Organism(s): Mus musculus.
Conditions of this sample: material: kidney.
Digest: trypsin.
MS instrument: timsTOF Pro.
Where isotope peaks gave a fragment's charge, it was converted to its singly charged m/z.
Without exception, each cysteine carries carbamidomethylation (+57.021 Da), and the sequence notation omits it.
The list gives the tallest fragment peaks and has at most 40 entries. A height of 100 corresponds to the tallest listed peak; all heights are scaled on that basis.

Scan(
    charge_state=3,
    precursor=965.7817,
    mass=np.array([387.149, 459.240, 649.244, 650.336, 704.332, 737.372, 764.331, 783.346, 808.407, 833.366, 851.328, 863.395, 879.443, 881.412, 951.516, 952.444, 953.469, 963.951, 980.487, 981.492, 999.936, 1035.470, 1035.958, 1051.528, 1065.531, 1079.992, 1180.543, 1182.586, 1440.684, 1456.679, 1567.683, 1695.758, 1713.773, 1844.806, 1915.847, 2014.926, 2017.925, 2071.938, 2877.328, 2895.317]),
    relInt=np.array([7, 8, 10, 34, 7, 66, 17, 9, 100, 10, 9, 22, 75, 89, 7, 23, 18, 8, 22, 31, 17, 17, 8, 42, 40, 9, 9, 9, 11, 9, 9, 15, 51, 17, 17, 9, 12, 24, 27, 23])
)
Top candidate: unassigned
Measured neutral mass: 2894.323 Da